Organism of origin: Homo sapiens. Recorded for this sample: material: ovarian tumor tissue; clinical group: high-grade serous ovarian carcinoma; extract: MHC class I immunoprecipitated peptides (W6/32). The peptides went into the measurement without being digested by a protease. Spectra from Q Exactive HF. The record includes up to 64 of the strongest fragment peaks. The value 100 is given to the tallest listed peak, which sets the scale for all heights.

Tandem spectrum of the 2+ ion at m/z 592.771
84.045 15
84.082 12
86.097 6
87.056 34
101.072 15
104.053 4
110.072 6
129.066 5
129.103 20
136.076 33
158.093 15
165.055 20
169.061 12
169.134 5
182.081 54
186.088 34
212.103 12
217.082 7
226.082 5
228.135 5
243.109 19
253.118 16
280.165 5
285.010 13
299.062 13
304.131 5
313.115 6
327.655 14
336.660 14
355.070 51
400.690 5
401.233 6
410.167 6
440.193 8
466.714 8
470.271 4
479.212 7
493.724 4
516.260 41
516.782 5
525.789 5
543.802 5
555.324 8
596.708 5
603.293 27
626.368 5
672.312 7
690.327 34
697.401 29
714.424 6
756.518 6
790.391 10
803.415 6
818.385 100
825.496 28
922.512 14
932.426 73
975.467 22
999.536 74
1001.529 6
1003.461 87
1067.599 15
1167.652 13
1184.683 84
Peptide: RIMDSSQNAY
Assignment confidence: confident, 99%
Mods: none | Molecular formula: C48H77N15O18S | Calculated monoisotopic mass: 1183.5292 Da | Explained intensity: 55% | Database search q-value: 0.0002 | Protein match: DNA replication complex GINS protein PSF3 (GINS3, Q9BRX5) | Position in protein: 148-157 | Taxon: Homo sapiens | Neutral mass: 1183.527 Da | Residues the ladder does not order: R1-M3
Fragment annotation: y1 182.081, y2 253.118, b3 401.233, b4 516.260, b5 603.293, b6 690.327, b7 818.385, b8 932.426, b8 2+ 466.714, b9 1003.461, b6-H2O 672.312, b6-H2O 2+ 336.660, b7-H2O 2+ 400.690, b9-NH3 2+ 493.724, a7 790.391, a9 975.467, NA-CO internal 158.093, NA internal 186.088, QN internal 243.109, imm. Q-NH3 84.045, imm. L/I 86.097, imm. N 87.056, imm. Q 101.072, imm. M 104.053, imm. Y 136.076